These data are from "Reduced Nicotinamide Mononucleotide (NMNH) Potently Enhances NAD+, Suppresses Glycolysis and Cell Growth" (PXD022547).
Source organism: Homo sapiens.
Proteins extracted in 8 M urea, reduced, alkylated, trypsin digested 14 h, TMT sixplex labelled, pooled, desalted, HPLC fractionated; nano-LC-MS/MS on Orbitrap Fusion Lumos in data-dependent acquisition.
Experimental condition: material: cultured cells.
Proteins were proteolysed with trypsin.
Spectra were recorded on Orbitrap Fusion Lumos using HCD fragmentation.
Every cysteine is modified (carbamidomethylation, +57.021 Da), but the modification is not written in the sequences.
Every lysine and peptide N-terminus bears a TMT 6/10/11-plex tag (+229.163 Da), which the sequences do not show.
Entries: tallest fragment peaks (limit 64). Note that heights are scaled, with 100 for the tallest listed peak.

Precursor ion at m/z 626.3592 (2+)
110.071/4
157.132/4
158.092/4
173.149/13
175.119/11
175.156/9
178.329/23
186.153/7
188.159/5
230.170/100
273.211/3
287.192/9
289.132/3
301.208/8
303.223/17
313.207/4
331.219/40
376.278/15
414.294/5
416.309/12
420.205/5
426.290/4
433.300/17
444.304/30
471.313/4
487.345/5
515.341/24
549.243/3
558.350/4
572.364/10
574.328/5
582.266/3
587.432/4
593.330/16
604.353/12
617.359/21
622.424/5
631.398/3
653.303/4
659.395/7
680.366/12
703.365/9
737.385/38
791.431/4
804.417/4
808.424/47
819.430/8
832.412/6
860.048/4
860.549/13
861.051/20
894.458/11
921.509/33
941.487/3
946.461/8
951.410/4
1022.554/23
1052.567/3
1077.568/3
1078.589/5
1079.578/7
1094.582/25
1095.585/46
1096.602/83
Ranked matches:
  TLAGSCGK [99%]
Mods: only the fixed ones | Formula: C47[13C]8H96N12[15N]2O16S | Mass error: -1.6 ppm | Matched intensity: 51% | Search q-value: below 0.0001 | From protein: Chromatin assembly factor 1 subunit A (CHAF1A, Q13111) | Organism: Homo sapiens | Observed mass: 1250.704 Da
Identified fragments:
m/z 230.170: whole tag
m/z 303.223: a1
m/z 331.219: b1
m/z 376.278: y1
m/z 416.309: a2
m/z 426.290: b2-H2O
m/z 433.300: y2
m/z 444.304: b2
m/z 487.345: a3
m/z 515.341: b3
m/z 572.364: b4
m/z 593.330: y3
m/z 617.359: p-H2O(2+)
m/z 631.398: a5
m/z 659.395: b5
m/z 680.366: y4
m/z 737.385: y5
m/z 791.431: a6
m/z 808.424: y6
m/z 819.430: b6
m/z 921.509: y7